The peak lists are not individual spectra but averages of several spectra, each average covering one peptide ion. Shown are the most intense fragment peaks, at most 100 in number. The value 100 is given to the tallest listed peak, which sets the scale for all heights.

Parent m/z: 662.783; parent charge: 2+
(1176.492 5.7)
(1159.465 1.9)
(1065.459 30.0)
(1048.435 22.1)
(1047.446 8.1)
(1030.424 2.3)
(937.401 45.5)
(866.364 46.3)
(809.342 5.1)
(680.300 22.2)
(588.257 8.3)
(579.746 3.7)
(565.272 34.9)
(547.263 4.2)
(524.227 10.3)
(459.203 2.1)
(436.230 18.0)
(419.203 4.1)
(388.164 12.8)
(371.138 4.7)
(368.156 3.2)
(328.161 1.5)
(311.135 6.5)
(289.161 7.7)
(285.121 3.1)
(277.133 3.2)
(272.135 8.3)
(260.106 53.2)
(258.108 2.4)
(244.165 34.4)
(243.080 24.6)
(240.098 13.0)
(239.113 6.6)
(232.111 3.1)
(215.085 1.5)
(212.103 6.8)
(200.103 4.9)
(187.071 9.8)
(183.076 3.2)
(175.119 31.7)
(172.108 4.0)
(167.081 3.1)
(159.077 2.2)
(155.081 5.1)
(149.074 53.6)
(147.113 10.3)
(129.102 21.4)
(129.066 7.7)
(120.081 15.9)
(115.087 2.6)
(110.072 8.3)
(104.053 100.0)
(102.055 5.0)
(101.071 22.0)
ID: MQQAGEDEFNR
Confidence: 99%
Elemental formula: C53H81N17O21S; Monoisotopic mass: 1323.5514 Da; Backbone bonds with an ion: 9 of 10
Fragment annotation: Q immonium at 101.071, E immonium at 102.055, M immonium at 104.053, F immonium at 120.081, internal-AG at 129.066, internal-GE-CO at 159.077, internal-QA-CO at 172.108, y1+ at 175.119, internal-GE at 187.071, internal-QA at 200.103, a2+ at 232.111, internal-AGE-H2O at 240.098, b2-NH3+ at 243.080, internal-AGE at 258.108, b2+ at 260.106, y2-NH3+ at 272.135, y2+ at 289.161, internal-QQA at 328.161, b3-NH3+ at 371.138, b3+ at 388.164, y3-NH3+ at 419.203, y3+ at 436.230, b4+ at 459.203, y9-H2O++ at 524.227, y4-H2O+ at 547.263, y4+ at 565.272, y10-H2O++ at 588.257, y5+ at 680.300, y6+ at 809.342, y7+ at 866.364, y8+ at 937.401, y9-H2O+ at 1047.446, y9-NH3+ at 1048.435, y9+ at 1065.459, y10-NH3+ at 1176.492

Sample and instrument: Sample species: Escherichia coli. Fragmentation | HCD.